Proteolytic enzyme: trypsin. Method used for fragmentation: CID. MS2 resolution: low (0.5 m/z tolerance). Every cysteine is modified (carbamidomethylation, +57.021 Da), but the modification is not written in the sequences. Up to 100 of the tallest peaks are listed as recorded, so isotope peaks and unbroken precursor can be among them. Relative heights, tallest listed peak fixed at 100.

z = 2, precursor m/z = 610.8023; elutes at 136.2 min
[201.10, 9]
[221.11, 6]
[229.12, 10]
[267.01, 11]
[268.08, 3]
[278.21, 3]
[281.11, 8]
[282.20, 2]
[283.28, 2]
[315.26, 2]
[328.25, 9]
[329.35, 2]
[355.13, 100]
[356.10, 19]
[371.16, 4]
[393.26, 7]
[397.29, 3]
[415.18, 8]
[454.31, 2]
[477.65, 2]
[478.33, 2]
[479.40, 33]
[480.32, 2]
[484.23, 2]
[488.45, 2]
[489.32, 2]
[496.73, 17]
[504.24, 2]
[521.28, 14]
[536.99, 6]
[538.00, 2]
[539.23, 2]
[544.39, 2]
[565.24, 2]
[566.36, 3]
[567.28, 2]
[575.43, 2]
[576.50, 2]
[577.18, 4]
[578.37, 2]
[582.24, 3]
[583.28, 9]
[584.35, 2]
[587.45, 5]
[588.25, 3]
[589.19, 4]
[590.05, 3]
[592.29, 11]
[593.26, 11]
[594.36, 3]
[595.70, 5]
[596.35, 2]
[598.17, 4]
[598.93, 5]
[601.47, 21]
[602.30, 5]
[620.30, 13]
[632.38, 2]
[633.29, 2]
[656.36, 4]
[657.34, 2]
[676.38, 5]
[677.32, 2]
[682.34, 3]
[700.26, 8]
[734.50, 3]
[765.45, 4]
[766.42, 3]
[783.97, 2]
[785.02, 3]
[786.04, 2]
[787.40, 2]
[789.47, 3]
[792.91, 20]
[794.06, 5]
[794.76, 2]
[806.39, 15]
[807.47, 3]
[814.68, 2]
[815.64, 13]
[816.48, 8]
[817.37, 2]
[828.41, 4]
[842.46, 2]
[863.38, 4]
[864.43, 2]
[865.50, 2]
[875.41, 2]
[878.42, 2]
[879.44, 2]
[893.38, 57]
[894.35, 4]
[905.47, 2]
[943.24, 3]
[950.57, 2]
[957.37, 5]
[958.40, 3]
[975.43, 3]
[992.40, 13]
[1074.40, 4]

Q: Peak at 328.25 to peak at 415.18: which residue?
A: It works out to 86.93, which fits serine (S) (residue mass 87.03).

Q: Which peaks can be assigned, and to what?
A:
- 278.21: y2 +MK
- 393.26: y3 +D
- 521.28: y4 +Q
- 620.30: y5 +V
- 806.39: y6 +W
- 893.38: y7 +S
- 992.40: y8 +V
- 496.73: y8(2+)
- 229.12: b2 +DL
- 328.25: b3 +V
- 415.18: b4 +S
- 700.26: b6 +WV
- 828.41: b7 +Q
- 1074.40: b9 +DM
- 975.43: y8-NH3
- 397.29: b4-H2O
- 583.28: b5-H2O
- 682.34: b6-H2O
- 201.10: a2
- 584.35: b5-H2O+i
- 807.47: y6+i
- 894.35: y7+i

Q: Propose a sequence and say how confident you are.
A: DLVSWVQDMK [0.99]

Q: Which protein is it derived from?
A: Spectrin alpha chain (CGI_10025721, K1R401), residues 385 to 394.